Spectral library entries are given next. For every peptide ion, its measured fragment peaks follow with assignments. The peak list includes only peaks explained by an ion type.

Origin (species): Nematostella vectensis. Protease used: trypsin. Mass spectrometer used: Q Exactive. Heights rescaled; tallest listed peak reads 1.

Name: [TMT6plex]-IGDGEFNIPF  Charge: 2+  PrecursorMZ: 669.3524
ion at 263.1381, 1.00 = y2
ion at 962.4746, 0.68 = b7
ion at 701.3644, 0.36 = b5
ion at 120.0806, 0.31 = imm. F
ion at 515.3014, 0.20 = b3
ion at 230.1694, 0.19 = cleaved tag
ion at 848.4313, 0.19 = b6
ion at 934.4795, 0.15 = a7
ion at 1047.5643, 0.08 = a8
ion at 343.2531, 0.08 = b1
ion at 673.3681, 0.07 = a5
ion at 820.4352, 0.07 = a6
ion at 262.1178, 0.06 = FN internal
ion at 1075.5571, 0.06 = b8
ion at 572.3227, 0.05 = b4
ion at 315.2581, 0.04 = a1
ion at 166.0858, 0.04 = y1
ion at 400.2736, 0.02 = b2
ion at 102.0549, 0.02 = imm. E
ion at 944.4650, 0.01 = b7-H2O
How sure: 99%

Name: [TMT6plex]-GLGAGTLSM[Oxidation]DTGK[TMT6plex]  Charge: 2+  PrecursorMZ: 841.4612
ion at 230.1694, 1.00 = cleaved tag
ion at 534.3433, 0.59 = y3
ion at 1084.5807, 0.30 = b10-CH4SO
ion at 433.2958, 0.24 = y2
ion at 376.2745, 0.23 = y1
ion at 287.1906, 0.22 = b1
ion at 686.4007, 0.21 = b6
ion at 819.4363, 0.20 = y6-CH4SO
ion at 400.2747, 0.19 = b2
ion at 457.2955, 0.19 = b3
ion at 1218.6489, 0.17 = y11-CH4SO
ion at 1090.5920, 0.16 = y9-CH4SO
ion at 528.3328, 0.16 = b4
ion at 372.2789, 0.13 = a2
ion at 799.4845, 0.13 = b7
ion at 832.4553, 0.12 = p-H2O++
ion at 649.3691, 0.11 = y4
ion at 732.4061, 0.11 = y5-CH4SO
ion at 932.5221, 0.10 = y7-CH4SO
ion at 886.5164, 0.10 = b8
ion at 500.3383, 0.10 = a4
How sure: 99%